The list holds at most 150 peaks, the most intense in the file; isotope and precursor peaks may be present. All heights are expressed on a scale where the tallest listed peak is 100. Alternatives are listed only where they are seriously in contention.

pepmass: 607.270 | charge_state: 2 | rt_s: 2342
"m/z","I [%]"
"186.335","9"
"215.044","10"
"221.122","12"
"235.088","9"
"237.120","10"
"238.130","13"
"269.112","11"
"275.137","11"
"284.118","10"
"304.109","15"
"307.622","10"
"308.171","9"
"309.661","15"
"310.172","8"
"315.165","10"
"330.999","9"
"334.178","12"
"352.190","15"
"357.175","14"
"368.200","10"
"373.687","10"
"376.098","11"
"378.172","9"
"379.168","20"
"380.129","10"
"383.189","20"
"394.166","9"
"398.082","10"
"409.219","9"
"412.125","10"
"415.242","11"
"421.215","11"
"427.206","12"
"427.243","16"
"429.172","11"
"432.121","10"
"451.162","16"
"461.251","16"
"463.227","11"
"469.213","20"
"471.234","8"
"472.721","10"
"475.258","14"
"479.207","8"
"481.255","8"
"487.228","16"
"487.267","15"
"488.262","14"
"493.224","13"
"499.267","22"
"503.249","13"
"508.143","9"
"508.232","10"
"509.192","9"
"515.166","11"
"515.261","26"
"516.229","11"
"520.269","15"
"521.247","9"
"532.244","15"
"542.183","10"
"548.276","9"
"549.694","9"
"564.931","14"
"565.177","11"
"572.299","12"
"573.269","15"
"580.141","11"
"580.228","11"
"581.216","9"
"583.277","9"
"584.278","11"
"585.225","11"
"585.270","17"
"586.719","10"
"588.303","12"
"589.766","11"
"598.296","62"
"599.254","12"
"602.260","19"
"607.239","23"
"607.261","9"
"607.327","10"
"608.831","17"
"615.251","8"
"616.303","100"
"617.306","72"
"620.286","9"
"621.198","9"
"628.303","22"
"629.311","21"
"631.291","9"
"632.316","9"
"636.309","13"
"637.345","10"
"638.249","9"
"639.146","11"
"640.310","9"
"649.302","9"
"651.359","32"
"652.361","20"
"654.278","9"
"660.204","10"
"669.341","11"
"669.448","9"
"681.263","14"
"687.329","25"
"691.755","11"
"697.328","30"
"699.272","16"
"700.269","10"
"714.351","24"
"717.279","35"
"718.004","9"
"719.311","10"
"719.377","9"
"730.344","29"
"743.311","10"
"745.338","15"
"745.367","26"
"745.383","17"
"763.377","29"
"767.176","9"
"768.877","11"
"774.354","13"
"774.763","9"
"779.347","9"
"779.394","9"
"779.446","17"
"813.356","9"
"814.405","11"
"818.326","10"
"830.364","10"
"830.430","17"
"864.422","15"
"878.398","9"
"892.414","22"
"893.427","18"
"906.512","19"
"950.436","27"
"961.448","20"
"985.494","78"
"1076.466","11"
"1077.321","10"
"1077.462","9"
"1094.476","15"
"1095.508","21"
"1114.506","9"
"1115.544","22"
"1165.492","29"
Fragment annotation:
* 235.088 = y2+ +DT
* 451.162 = y4+ +ES
* 699.272 = y6+ +TF
* 515.261 = b4+
* 616.303 = b5+ +T
* 763.377 = b6+ +F
* 892.414 = b7+ +E
* 1094.476 = b9+ +SD
* 304.109 = y3-H2O+
* 580.228 = y5-H2O+
* 681.263 = y6-H2O+
* 818.326 = y7-H2O+
* 598.296 = b5-H2O+
* 745.367 = b6-H2O+
* 961.448 = b8-H2O+
* 1076.466 = b9-H2O+
* 237.120 = a2+
* 487.267 = a4+
* 864.422 = a7+
* 617.306 = b5+ M+1
* 700.269 = y6+ M+1
* 1077.462 = b9-H2O+ M+1
Top hit: TYLHTFESDT (prob. 99%)
Mods: none; Formula: C54H76N12O20; Calculated mass: 1212.5299 Da; Bond coverage: 6 of 9; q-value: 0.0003; Order not fixed by the main ion series: T1-H4

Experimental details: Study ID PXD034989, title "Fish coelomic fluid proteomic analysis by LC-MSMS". Protease for the digest: trypsin. The experiment used timsTOF Pro as its mass spectrometer.